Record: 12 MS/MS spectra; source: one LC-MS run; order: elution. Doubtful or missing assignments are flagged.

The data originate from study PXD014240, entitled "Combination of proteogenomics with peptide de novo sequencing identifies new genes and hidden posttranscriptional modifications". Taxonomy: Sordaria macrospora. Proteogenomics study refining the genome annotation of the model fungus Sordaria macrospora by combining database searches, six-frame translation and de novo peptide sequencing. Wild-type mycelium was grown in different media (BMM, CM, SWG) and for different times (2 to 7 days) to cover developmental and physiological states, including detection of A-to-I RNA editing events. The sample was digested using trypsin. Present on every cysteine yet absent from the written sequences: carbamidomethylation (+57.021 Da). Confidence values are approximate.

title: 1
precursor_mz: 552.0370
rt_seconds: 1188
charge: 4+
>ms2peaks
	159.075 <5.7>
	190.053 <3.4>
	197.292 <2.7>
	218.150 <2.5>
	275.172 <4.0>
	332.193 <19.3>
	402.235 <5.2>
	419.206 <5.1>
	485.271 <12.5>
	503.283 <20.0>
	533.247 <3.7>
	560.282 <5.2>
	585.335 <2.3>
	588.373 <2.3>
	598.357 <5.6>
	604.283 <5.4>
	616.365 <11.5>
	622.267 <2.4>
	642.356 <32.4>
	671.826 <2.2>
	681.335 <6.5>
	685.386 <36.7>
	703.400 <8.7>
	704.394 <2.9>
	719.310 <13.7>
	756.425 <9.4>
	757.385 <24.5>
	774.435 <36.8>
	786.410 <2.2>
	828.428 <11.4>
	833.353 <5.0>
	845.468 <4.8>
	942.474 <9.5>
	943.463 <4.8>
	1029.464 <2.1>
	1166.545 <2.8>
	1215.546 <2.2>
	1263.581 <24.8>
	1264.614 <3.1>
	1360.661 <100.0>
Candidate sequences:
1. KSSVTISAAPPSHNAN[Deamidated]GGPVGGAK	firm
Backbone bonds with an ion: 15 of 23 | Order not fixed by the main ion series: K1-V4, S12-H13, G18-V20, A23-K24
Peak annotations:
159.075	internal SA
218.150	y2
275.172	y3
332.193	y4
402.235	b4
419.206	internal PPSH
485.271	b5-H2O
503.283	b5
533.247	internal PPSHN
585.335	y7
588.373	a6
598.357	b6-H2O
604.283	internal PPSHNA
616.365	b6
642.356	y8
671.826	y15-H2O++
685.386	b7-H2O
703.400	b7
756.425	b8-H2O
757.385	y9
774.435	b8
828.428	y10
845.468	b9
942.474	y11
1166.545	y13
1360.661	y15

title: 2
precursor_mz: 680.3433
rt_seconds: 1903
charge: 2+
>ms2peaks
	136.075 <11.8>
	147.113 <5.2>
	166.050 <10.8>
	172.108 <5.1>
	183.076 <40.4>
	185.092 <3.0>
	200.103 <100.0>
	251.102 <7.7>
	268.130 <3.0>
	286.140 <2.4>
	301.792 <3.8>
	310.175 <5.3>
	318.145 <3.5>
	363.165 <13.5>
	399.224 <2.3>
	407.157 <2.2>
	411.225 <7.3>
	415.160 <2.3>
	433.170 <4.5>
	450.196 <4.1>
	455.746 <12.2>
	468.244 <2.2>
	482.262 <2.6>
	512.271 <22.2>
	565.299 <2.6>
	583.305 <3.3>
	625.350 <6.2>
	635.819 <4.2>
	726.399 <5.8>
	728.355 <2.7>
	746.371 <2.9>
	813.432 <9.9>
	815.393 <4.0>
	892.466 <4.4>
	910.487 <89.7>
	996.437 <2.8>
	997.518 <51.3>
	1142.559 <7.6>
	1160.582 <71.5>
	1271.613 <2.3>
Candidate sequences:
1. AQYSPSTITTYK	firm
Backbone bonds with an ion: 10 of 11 | Order not fixed by the main ion series: A1-Q2
Peak annotations:
136.075	Y immonium
147.113	y1
172.108	a2
183.076	b2-NH3
185.092	internal SP
200.103	b2
251.102	internal YS
268.130	internal PST-H2O
286.140	internal PST
310.175	y2
363.165	b3
399.224	internal PSTI
411.225	y3
433.170	b4-NH3
450.196	b4
455.746	y8++
512.271	y4
625.350	y5
635.819	y11-H2O++
726.399	y6
813.432	y7
892.466	y8-H2O
910.487	y8
997.518	y9
1142.559	y10-H2O
1160.582	y10
1271.613	y11-NH3

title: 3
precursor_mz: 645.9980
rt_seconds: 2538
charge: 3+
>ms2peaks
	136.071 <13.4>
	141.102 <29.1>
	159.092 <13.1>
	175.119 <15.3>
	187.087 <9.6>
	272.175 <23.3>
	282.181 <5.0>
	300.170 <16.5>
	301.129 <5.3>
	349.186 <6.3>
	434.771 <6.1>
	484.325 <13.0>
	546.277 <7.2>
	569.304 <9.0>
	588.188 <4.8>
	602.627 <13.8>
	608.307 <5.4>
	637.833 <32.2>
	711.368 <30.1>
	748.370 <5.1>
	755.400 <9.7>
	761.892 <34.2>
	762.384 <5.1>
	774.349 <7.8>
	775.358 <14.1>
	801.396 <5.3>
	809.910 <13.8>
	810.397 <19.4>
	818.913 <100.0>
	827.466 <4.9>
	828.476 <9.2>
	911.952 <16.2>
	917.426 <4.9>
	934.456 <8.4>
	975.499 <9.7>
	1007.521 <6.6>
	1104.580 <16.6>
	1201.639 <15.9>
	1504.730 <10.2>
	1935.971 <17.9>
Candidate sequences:
1. LWNTFHDGD[Dehydrated]RVEPIVR	tentative
2. LWNTFHD[Dehydrated]GDRVEPIVR	tentative
Peak annotations for the leading candidate:
159.092	W immonium
175.119	y1
272.175	a2
300.170	b2
301.129	internal WN
434.771	y7++
484.325	y4
546.277	y14+++
569.304	y10++
608.307	y15+++
637.833	y11++
711.368	y12++
761.892	y13++
775.358	b13++
809.910	y14-H2O++
810.397	y14-NH3++
818.913	y14++
911.952	y15++
1935.971	precursor

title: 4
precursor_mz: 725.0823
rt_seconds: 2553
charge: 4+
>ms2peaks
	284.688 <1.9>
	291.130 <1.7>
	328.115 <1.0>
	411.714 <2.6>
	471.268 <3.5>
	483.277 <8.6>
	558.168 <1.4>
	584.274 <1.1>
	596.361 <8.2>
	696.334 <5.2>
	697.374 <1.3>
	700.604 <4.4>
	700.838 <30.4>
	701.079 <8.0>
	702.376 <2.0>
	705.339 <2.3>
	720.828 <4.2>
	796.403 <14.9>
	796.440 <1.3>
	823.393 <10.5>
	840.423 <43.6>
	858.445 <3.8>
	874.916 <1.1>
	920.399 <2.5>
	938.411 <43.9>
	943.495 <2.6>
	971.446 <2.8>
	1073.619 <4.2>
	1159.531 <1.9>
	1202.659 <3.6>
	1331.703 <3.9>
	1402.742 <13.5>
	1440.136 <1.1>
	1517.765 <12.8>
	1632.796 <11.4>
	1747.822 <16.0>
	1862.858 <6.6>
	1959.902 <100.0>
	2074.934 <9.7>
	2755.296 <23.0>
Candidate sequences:
1. RRTS[Phospho]IEDPDDDDAEEIFVSRPAGAR	fair
2. RRT[Phospho]SIEDPDDDDAEEIFVSRPAGAR	speculative
Peak annotations for the leading candidate:
291.130	b4++
328.115	internal DPD
471.268	y5
483.277	b4-H3PO4
558.168	internal PDDDD
584.274	b10-H3PO4++
596.361	b5-H3PO4
697.374	y7-NH3
720.828	precursor-NH3++++
796.440	y8-NH3
840.423	b7-H3PO4
920.399	b7-H2O
938.411	b7
971.446	y18-H2O++
1073.619	y10
1202.659	y11
1331.703	y12
1402.742	y13
1517.765	y14
1632.796	y15
1747.822	y16
1862.858	y17
1959.902	y18
2074.934	y19

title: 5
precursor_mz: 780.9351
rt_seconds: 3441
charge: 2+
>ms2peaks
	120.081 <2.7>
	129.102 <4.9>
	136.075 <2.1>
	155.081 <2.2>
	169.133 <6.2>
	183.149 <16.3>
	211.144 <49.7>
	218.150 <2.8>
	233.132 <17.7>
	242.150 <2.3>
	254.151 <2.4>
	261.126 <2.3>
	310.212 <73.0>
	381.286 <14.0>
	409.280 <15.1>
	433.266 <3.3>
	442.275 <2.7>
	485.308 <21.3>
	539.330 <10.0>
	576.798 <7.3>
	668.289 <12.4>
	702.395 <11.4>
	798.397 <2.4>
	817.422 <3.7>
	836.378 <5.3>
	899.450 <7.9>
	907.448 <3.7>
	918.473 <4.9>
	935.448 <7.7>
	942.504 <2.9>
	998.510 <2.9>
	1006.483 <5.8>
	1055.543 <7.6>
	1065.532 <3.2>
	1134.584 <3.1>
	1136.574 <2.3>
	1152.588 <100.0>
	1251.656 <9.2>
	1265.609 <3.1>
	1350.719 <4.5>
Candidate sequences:
1. PLVVPGVTTN[Ammonia-loss]DPAVAK	fair
Peak annotations:
129.102	y1-H2O
155.081	internal PG
183.149	a2
211.144	b2
218.150	y2
242.150	internal AVA
254.151	internal VPG
310.212	b3
381.286	a4
409.280	b4
485.308	y5
576.798	y12++
798.397	y8
899.450	y9
998.510	y10
1055.543	y11
1134.584	y12-H2O
1152.588	y12
1251.656	y13
1350.719	y14

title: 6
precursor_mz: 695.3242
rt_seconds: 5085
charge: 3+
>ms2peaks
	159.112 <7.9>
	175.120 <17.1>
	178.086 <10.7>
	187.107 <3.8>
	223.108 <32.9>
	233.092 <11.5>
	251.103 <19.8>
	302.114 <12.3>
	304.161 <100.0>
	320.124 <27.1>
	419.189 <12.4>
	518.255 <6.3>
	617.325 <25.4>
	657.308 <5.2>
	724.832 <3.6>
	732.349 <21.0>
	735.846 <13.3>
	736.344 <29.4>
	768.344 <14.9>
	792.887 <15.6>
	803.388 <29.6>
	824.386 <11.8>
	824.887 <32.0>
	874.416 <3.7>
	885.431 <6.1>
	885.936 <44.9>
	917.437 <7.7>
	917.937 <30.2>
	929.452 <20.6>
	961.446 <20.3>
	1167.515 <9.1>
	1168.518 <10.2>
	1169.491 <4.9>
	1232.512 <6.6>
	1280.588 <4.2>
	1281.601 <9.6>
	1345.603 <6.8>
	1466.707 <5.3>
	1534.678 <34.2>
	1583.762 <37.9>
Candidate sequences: not identified

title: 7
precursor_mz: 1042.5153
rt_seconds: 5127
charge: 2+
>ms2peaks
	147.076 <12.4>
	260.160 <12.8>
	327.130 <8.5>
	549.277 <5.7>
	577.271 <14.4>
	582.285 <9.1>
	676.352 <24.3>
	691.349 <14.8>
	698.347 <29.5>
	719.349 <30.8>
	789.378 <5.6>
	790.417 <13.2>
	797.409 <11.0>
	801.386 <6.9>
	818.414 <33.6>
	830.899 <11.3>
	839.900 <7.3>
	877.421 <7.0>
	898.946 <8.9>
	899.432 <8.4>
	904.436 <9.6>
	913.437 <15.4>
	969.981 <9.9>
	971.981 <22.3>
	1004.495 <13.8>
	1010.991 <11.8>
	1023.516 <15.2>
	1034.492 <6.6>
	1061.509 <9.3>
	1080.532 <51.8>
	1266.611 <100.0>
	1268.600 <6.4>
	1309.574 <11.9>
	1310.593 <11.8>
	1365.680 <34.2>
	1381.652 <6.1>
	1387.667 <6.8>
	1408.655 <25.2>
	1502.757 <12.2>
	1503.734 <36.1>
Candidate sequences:
1. AAPDNLHVWGPEVPATFLQ + a sodium ion in place of a proton (+21.982 Da) (site open)	good
Peak annotations:
147.076	y1
260.160	y2
327.130	internal PDN
577.271	internal PDNLH
582.285	b6
691.349	a7
719.349	b7
790.417	a8
801.386	b8-NH3
818.414	b8
830.899	b16-NH3++
904.436	b17-NH3++
1004.495	b9
1023.516	y9
1061.509	b10
1080.532	y10
1266.611	y11
1309.574	b12
1365.680	y12
1408.655	b13
1502.757	y13

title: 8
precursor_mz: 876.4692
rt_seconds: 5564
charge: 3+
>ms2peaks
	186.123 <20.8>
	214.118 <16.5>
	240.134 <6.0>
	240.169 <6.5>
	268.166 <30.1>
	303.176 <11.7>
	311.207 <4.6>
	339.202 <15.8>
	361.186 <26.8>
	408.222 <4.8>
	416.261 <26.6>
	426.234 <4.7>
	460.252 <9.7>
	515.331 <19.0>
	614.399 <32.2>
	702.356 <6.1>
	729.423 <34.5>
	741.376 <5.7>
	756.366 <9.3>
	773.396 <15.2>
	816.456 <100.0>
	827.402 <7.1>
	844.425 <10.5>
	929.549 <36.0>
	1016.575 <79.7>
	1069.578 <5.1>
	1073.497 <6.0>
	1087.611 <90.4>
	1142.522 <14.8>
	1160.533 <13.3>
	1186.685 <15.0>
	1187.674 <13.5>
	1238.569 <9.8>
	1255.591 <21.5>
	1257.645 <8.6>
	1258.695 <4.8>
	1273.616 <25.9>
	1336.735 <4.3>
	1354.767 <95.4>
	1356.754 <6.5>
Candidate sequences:
1. NVFVQNAANDSLPAVASLSDVVLQR	firm
Backbone bonds with an ion: 19 of 24 | Order not fixed by the main ion series: N1-V2, Q5-N6, N9-D10, P13-A14, Q24-R25
Peak annotations:
186.123	a2
214.118	b2
268.166	internal PAV
303.176	y2
339.202	internal PAVA
361.186	b3
416.261	y3
426.234	internal PAVAS
460.252	b4
515.331	y4
614.399	y5
702.356	b6
729.423	y6
756.366	b7-NH3
773.396	b7
816.456	y7
827.402	b8-NH3
844.425	b8
929.549	y8
1016.575	y9
1073.497	b10
1087.611	y10
1142.522	b11-H2O
1160.533	b11
1186.685	y11
1255.591	b12-H2O
1273.616	b12
1354.767	y13

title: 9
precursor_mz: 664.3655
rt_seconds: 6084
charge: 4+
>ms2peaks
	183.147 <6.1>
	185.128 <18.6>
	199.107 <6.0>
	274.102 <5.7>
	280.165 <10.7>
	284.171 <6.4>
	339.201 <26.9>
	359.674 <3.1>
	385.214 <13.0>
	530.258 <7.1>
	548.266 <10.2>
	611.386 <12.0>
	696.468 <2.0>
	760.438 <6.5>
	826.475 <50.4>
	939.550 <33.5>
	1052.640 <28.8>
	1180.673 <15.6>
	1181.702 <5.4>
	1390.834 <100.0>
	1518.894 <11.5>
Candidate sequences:
1. AIPTVSYTSSEGAPLQILSQLLTHK	good
Backbone bonds with an ion: 9 of 24 | Order not fixed by the main ion series: A1-I2, P3-E11, G12-A13, P14-Q16, S19-Q20, H24-K25
Peak annotations:
185.128	b2
199.107	internal PT
274.102	internal SEG
284.171	y2
339.201	internal PLQ
385.214	y3
548.266	internal PTVSY
611.386	y5
826.475	y7
939.550	y8
1052.640	y9
1390.834	y12
1518.894	y14

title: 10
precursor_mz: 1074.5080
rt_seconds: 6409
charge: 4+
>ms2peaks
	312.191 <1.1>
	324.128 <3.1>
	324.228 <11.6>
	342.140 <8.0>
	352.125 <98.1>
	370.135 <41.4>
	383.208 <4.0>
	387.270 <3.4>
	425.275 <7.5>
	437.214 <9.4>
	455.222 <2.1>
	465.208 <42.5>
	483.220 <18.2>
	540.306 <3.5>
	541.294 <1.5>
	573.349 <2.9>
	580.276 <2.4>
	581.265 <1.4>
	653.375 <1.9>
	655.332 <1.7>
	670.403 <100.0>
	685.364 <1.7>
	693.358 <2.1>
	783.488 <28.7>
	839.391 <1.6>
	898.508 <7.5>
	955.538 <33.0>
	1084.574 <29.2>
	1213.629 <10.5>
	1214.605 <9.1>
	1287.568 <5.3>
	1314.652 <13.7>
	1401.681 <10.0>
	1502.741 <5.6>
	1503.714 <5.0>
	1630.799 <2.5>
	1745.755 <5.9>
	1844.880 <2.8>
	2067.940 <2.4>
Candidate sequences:
1. AN[Ammonia-loss]GGSLPLITDDEESTADAHSWTVVDQTSTEEGDIPWVIR	speculative
Peak annotations:
324.128	internal DAH
324.228	internal LPL
342.140	a5
352.125	b5-H2O
370.135	b5
383.208	internal PWV
387.270	y3
425.275	internal PLIT
455.222	a6
465.208	b6-H2O
483.220	b6
573.349	y4
580.276	b7
653.375	y5-NH3
655.332	internal PLITDD
670.403	y5
693.358	b8
783.488	y6
898.508	y7
955.538	y8
1084.574	y9
1213.629	y10
1314.652	y11
1401.681	y12
1502.741	y13
1630.799	y14
1844.880	y16

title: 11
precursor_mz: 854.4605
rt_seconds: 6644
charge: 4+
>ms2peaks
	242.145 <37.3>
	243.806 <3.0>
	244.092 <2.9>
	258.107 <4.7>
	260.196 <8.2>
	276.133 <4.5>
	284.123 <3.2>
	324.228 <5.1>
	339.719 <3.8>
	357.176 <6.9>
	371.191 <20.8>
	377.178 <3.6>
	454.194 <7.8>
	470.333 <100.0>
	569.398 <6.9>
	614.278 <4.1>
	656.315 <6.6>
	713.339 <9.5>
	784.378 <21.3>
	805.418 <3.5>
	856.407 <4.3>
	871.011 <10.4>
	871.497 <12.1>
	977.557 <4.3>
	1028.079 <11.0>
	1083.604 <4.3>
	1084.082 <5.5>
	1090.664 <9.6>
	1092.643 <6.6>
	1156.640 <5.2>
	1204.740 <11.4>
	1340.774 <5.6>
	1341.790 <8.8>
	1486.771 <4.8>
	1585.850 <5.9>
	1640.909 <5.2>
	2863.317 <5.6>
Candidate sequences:
1. IQEVDAGAAETFQTNVTGQLHLFN[Deamidated]LFVPLIK	fair
Peak annotations:
244.092	internal DAG
258.107	internal QE
260.196	y2
276.133	internal FQ
324.228	internal PLI
357.176	internal QEV
371.191	b3
377.178	internal TFQ
470.333	y4
569.398	y5
656.315	b6
713.339	b7
784.378	b8
871.011	y15++
977.557	y17++
1028.079	y18++
1083.604	y19-NH3++
1156.640	y20-H2O++
1204.740	y10
1341.790	y11

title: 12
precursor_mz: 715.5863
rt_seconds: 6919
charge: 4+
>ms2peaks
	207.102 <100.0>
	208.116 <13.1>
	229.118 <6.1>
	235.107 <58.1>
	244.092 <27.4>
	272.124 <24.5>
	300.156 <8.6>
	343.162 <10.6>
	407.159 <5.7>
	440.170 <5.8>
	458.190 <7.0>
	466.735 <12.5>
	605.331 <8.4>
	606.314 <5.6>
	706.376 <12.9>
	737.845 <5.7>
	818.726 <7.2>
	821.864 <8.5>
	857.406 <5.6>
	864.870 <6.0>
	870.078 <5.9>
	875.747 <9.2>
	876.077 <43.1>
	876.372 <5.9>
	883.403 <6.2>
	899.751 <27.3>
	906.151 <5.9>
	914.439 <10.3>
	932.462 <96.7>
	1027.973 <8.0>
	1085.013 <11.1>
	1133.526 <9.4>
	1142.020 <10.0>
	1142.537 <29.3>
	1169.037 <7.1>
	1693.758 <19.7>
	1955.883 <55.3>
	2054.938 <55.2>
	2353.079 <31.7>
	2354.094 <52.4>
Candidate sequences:
1. YAGDVADIVEALSSLADAQPETGSGSGLK plus a calcium ion in place of two protons (+37.947 Da), site not determined	tentative
Peak annotations:
229.118	internal DI
235.107	b2
244.092	internal AGD
272.124	internal GDV
300.156	internal ADI
343.162	internal AGDV
407.159	b4
466.735	y10++
605.331	y7
706.376	y8
821.864	y17++
932.462	y10
1027.973	y21++
1133.526	y23-NH3++
1142.020	y23++
1169.037	y24-NH3++
1955.883	y20
2054.938	y21
2354.094	y24